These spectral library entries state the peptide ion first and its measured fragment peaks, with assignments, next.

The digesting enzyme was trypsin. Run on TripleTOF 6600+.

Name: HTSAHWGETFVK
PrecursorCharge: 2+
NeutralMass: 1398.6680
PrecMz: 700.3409
mz	norm. int.	label
110.072	3.9	immonium H
120.080	1.7	immonium F
129.104	1.1	y1-H2O+
147.112	4.4	y1+
175.120	1.1
195.105	1.1
211.128	1.7
239.113	5.3	b2+
246.179	1.7	y2+
257.130	1.1
317.215	1.1
324.145	1.1
329.163	1.1
494.302	2.8	y4+
504.216	1.7	b9++
534.255	3.3
555.697	1.7
568.743	2.3	b10-H2O++
577.747	1.7	b10++
627.295	2.8	b11++
631.813	3.9	y11++
680.360	6.1	y6+
682.329	1.7
720.310	1.7	b6+
748.402	1.7
801.414	1.2
866.444	3.9	y7+
906.375	1.7	b8+
913.471	3.3
1003.495	1.7	y8+
1007.436	2.2	b9+
1074.555	1.4	y9+
1154.524	1.7	b10+
1161.552	6.8	y10+
1162.580	2.8
1171.425	1.7
1253.578	2.2	b11+
1262.629	2.8	y11+
1381.672	14.0
1399.673	100.0	precursor+
Estimated confidence: almost certain, 99%

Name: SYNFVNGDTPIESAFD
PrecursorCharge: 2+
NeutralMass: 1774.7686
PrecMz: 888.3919
mz	norm. int.	label
120.080	100.0	immonium F
223.106	28.6	a2+
251.103	28.6	b2+
281.113	57.1	y2+
306.143	28.6	int SAF
409.177	14.3
409.220	14.3
484.233	42.8
512.214	85.7	b4+
584.297	28.6
594.284	28.6
611.296	57.1
615.273	14.3
615.311	14.3
697.317	28.6
727.336	28.6
734.325	28.6
771.393	28.6
778.354	42.8	y7+
796.343	42.8
808.521	28.6
816.308	28.6
833.894	28.6
914.489	28.6
949.423	28.6
963.375	28.6
998.405	57.1	b9+
1031.929	14.3
1031.983	14.3
1052.463	28.6
1079.484	28.6
1080.652	28.6
1095.485	28.6	b10+
1165.513	28.6	y11+
1166.547	28.6
1208.562	57.1	b11+
1250.530	14.3
1337.597	57.2	b12+
1477.639	28.6	b14-H2O+
1495.648	29.5	b14+
Estimated confidence: almost certain, 99%